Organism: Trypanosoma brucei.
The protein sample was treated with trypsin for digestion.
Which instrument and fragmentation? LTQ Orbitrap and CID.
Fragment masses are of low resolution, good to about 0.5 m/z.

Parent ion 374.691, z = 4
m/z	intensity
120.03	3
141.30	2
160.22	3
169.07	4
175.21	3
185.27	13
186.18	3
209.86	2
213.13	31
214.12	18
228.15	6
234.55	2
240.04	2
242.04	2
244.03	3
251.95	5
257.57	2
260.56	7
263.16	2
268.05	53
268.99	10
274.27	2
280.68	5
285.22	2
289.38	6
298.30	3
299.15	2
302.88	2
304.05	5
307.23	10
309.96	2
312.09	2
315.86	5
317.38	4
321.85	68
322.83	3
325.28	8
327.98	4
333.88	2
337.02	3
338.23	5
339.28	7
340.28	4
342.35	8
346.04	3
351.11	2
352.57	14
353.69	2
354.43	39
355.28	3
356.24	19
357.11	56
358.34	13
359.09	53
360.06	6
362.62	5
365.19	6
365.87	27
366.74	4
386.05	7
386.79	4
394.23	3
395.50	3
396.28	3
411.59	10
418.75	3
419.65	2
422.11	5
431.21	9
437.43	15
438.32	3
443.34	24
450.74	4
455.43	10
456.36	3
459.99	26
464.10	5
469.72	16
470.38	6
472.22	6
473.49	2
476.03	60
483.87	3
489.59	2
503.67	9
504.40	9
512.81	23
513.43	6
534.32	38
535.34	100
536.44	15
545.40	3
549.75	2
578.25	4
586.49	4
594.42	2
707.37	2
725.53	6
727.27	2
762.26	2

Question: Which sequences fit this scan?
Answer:
1) APFDM(ox)FEPNKKR [near certain]

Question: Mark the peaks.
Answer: F immonium = 120.03; b2 = 169.07; y1 = 175.21; y7^3 = 307.23; y5^2 = 321.85; b6-H2O^2 = 354.43; y8^3 = 356.24; y3 or b4 = 431.21; y10^3 = 443.34; y7^2 = 459.99; b8^2 or y11^3 = 476.03; y4 = 545.40; b5 = 578.25

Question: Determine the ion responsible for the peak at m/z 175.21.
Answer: The peak at m/z 175.21 is the ion y1, which here means the last residue (R), charge 1+.

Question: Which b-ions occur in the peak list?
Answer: b2 and b5.

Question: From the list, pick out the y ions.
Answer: y1, y4, y5, y7, y8 and y10.

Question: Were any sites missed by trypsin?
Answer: The sequence shows 2: after K10 and K11.